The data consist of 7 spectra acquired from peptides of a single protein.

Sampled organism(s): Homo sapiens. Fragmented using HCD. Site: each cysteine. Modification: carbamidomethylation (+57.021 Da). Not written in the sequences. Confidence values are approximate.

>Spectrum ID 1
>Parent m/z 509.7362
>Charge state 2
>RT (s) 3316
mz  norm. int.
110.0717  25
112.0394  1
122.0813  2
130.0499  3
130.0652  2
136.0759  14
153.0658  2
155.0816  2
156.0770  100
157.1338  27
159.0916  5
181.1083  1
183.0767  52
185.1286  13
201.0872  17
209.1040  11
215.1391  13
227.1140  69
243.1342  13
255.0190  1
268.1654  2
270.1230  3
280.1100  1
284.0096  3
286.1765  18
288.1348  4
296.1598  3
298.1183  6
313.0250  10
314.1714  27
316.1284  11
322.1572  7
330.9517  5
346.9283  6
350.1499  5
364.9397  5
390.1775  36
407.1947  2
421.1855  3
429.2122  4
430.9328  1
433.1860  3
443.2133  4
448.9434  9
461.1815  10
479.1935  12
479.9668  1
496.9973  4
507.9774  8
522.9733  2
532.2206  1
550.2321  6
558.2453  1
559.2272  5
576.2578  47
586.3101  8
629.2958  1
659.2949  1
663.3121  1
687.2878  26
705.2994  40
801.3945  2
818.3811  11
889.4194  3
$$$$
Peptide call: [Acetyl]-SALEWYAH (0.99)
Peak annotations: 110.0717 (imm H), 130.0499 (b1), 136.0759 (imm Y), 156.0770 (y1), 157.1338 (AL-28 internal), 159.0916 (imm W), 183.0767 (b2-18), 185.1286 (AL internal), 201.0872 (b2), 209.1040 (y2-18), 215.1391 (LE-28 internal), 227.1140 (y2), 243.1342 (LE internal), 286.1765 (a3), 288.1348 (EW-28 internal), 296.1598 (b3-18), 298.1183 (EW-18 internal), 314.1714 (b3), 316.1284 (EW internal), 322.1572 (WY-28 internal), 350.1499 (WY internal), 390.1775 (y3), 421.1855 (WYA internal), 429.2122 (LEW internal), 443.2133 (b4), 461.1815 (EWY-18 internal), 479.1935 (EWY internal), 550.2321 (EWYA internal), 558.2453 (y4-18), 576.2578 (y4), 629.2958 (b5), 687.2878 (y5-18), 705.2994 (y5), 818.3811 (y6), 889.4194 (y7)

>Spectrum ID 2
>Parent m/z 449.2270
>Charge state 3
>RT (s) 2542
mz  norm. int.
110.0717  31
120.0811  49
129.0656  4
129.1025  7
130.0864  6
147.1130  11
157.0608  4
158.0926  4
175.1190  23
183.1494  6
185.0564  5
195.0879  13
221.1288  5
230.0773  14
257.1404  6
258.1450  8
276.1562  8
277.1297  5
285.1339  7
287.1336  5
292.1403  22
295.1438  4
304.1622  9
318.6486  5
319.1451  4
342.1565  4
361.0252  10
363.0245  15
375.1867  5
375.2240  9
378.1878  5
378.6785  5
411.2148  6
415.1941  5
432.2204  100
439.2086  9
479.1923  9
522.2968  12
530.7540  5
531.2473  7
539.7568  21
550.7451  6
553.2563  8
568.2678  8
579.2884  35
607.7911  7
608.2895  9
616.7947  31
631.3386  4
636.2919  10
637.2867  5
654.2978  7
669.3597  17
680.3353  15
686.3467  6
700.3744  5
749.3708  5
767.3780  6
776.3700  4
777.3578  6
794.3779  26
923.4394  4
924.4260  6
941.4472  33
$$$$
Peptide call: LPGHFNTFGAER (0.99)
Peak annotations: 110.0717 (imm H), 120.0811 (imm F), 129.0656 (GA internal), 158.0926 (y1-17), 175.1190 (y1), 183.1494 (a2), 195.0879 (GH internal), 257.1404 (HF-28 internal), 285.1339 (HF internal), 287.1336 (y2-17), 292.1403 (PGH internal), 304.1622 (y2), 342.1565 (GHF internal), 375.1867 (b7-18^2+), 415.1941 (y4-17), 432.2204 (y4), 439.2086 (PGHF internal), 530.7540 (y9-18^2+), 531.2473 (y9-17^2+), 539.7568 (y9^2+), 568.2678 (y10^2+), 579.2884 (y5), 607.7911 (y11-18^2+), 608.2895 (y11-18^2+ iso1), 616.7947 (y11^2+), 654.2978 (PGHFNT internal), 680.3353 (y6), 749.3708 (b7-18), 767.3780 (b7), 776.3700 (y7-18), 777.3578 (y7-17), 794.3779 (y7), 923.4394 (y8-18), 924.4260 (y8-17), 941.4472 (y8)

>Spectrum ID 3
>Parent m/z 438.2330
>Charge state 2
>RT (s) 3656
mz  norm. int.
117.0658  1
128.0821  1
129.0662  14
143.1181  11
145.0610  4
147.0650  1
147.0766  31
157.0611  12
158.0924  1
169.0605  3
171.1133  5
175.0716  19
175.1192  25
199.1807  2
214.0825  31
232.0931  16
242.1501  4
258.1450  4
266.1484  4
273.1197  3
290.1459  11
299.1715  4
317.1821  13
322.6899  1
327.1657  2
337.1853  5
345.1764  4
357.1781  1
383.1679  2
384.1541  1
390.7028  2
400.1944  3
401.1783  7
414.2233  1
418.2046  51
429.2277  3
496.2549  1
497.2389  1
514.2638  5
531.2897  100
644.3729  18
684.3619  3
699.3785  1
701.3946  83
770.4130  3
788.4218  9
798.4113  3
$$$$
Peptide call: SSGLLQDR (0.99)
Peak annotations: 117.0658 (SG-28 internal), 143.1181 (GL-28 internal), 145.0610 (SG internal), 147.0766 (a2), 157.0611 (b2-18), 158.0924 (y1-17), 171.1133 (GL internal), 175.0716 (b2), 175.1192 (y1), 214.0825 (b3-18), 232.0931 (b3), 242.1501 (LQ internal), 258.1450 (SGL internal), 266.1484 (y4^2+), 273.1197 (y2-17), 290.1459 (y2), 317.1821 (a4), 322.6899 (y5^2+), 327.1657 (b4-18), 345.1764 (b4), 357.1781 (LQD internal), 400.1944 (y3-18), 401.1783 (y3-17), 418.2046 (y3), 429.2277 (prec-18^2+), 514.2638 (y4-17), 531.2897 (y4), 644.3729 (y5), 684.3619 (y6-17), 701.3946 (y6), 770.4130 (y7-18), 788.4218 (y7)

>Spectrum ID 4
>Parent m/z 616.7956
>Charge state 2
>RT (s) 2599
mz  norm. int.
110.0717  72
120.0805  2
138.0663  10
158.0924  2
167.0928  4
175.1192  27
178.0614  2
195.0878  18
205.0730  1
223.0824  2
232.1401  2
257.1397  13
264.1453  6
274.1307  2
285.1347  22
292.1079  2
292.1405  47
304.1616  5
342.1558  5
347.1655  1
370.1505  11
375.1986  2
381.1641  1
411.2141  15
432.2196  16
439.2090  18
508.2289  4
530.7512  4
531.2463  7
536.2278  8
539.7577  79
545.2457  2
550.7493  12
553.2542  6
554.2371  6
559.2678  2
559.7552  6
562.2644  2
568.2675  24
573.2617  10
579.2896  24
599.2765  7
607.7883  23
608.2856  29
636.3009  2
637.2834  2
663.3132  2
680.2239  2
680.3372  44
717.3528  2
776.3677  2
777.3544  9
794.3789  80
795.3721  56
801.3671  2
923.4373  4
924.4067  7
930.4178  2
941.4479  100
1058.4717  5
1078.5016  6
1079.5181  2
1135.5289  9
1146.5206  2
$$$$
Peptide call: PGHFNTFGAER (0.99)
Peak annotations: 110.0717 (imm H), 120.0805 (imm F), 158.0924 (y1-17), 167.0928 (GH-28 internal), 175.1192 (y1), 195.0878 (GH internal), 257.1397 (HF-28 internal), 264.1453 (a3), 274.1307 (b3-18), 285.1347 (HF internal), 292.1405 (b3), 304.1616 (y2), 342.1558 (GHF internal), 375.1986 (y3), 411.2141 (a4), 432.2196 (y4), 439.2090 (b4), 530.7512 (y9-18^2+), 531.2463 (y9-17^2+), 536.2278 (b5-17), 539.7577 (y9^2+), 553.2542 (b5), 559.2678 (y10-18^2+), 559.7552 (y10-17^2+), 562.2644 (y5-17), 568.2675 (y10^2+), 579.2896 (y5), 607.7883 (prec-18^2+), 608.2856 (prec-17^2+), 663.3132 (y6-17), 680.3372 (y6), 776.3677 (y7-18), 777.3544 (y7-17), 794.3789 (y7), 801.3671 (b7), 923.4373 (y8-18), 941.4479 (y8), 1058.4717 (b10), 1078.5016 (y9), 1135.5289 (y10)

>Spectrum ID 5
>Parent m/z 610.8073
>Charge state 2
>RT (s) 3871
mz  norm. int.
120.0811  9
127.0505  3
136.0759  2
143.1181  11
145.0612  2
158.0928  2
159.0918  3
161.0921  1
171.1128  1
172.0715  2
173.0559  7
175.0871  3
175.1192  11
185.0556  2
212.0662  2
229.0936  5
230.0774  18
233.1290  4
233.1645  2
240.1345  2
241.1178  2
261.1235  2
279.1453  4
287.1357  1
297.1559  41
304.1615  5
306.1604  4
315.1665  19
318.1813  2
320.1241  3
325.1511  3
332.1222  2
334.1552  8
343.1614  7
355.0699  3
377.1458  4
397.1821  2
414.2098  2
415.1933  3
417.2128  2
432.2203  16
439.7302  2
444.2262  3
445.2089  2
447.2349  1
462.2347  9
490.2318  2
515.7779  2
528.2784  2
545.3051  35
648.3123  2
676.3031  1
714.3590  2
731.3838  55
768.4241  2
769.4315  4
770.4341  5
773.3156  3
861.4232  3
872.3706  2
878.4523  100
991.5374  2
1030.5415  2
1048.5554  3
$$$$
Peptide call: GDGIFWIQER (0.99)
Peak annotations: 120.0811 (imm F), 143.1181 (GI-28 internal), 145.0612 (a2), 158.0928 (y1-17), 159.0918 (imm W), 171.1128 (GI internal), 173.0559 (b2), 175.1192 (y1), 212.0662 (b3-18), 230.0774 (b3), 287.1357 (y2-17), 304.1615 (y2), 306.1604 (FW-28 internal), 315.1665 (a4), 318.1813 (GIF internal), 325.1511 (b4-18), 334.1552 (FW internal), 343.1614 (b4), 414.2098 (y3-18), 415.1933 (y3-17), 432.2203 (y3), 439.7302 (y6^2+), 462.2347 (a5), 490.2318 (b5), 515.7779 (y8-18^2+), 528.2784 (y4-17), 545.3051 (y4), 648.3123 (a6), 676.3031 (b6), 714.3590 (y5-17), 731.3838 (y5), 861.4232 (y6-17), 878.4523 (y6), 991.5374 (y7), 1030.5415 (y8-18), 1048.5554 (y8)

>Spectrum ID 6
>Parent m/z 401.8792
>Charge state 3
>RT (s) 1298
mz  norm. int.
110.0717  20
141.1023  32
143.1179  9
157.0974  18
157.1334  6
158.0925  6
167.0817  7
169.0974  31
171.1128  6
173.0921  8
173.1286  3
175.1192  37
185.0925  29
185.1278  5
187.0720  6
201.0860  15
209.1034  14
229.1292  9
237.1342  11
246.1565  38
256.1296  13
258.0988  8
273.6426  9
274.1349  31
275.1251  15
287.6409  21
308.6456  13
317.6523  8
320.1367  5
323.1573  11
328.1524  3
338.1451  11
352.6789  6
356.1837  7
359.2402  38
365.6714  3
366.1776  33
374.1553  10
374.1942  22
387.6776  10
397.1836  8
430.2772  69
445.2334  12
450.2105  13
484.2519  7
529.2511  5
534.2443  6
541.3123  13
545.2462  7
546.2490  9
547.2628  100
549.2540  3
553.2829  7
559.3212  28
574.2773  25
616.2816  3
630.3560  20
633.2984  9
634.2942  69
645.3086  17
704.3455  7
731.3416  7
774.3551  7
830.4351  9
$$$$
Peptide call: VHHAEAEALAR (0.99)
Peak annotations: 110.0717 (imm H), 157.1334 (AL-28 internal), 158.0925 (y1-17), 173.0921 (AE-28 internal), 175.1192 (y1), 185.1278 (AL internal), 201.0860 (AE internal), 209.1034 (HA internal), 229.1292 (y2-17), 237.1342 (b2), 246.1565 (y2), 275.1251 (HH internal), 287.6409 (b5^2+), 320.1367 (HAE-18 internal), 323.1573 (b6^2+), 338.1451 (HAE internal), 356.1837 (b3-18), 359.2402 (y3), 374.1942 (b3), 387.6776 (b7^2+), 430.2772 (y4), 445.2334 (b4), 484.2519 (y9^2+), 541.3123 (y5-18), 559.3212 (y5), 574.2773 (b5), 630.3560 (y6), 645.3086 (b6), 774.3551 (b7), 830.4351 (y8)

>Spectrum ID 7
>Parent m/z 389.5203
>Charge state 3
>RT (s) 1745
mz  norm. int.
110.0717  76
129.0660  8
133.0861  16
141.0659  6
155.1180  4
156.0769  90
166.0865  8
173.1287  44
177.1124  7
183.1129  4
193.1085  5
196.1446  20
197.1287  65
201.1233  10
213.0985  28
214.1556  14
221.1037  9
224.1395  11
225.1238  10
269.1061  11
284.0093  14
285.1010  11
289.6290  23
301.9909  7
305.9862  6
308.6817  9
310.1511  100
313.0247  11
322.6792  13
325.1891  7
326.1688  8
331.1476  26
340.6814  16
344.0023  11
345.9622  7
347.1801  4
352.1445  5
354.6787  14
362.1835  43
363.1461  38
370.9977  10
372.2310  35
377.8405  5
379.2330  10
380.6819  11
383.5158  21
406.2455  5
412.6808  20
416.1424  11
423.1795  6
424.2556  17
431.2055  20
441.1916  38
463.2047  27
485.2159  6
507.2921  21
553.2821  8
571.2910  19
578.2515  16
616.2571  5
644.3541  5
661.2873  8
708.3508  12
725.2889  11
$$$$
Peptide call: QLTVM[Oxidation]HMPGH (0.99)
Peak annotations: 110.0717 (imm H), 156.0769 (y1), 173.1287 (TV-28 internal), 183.1129 (TV-18 internal), 201.1233 (TV internal), 213.0985 (y2), 214.1556 (a2), 224.1395 (b2-18), 225.1238 (b2-17), 269.1061 (HM internal), 285.1010 (M[Oxidation]H internal), 289.6290 (y5^2+), 310.1511 (y3), 325.1891 (b3-18), 326.1688 (b3-17), 331.1476 (y6-64^2+), 354.6787 (b6-18^2+), 363.1461 (y6^2+), 380.6819 (y7-64^2+), 383.5158 (prec-18^3+), 412.6808 (y7^2+), 416.1424 (M[Oxidation]HM internal), 423.1795 (y4-18), 424.2556 (b4-18), 431.2055 (y8-64^2+), 441.1916 (y4), 463.2047 (y8^2+), 485.2159 (TVM[Oxidation]H internal), 571.2910 (b5-18), 578.2515 (y5), 661.2873 (y6-64), 708.3508 (b6-18), 725.2889 (y6)

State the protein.
Acyl-coenzyme A thioesterase MBLAC2 (MBLAC2, Q68D91).

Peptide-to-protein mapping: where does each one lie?
SALEWYAH (2-9), GDGIFWIQER (13-22), SSGLLQDR (59-66), VHHAEAEALAR (100-110), QLTVMHMPGH (161-170), LPGHFNTFGAER (228-239), PGHFNTFGAER (229-239).

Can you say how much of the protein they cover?
59 out of 279 residues (21%).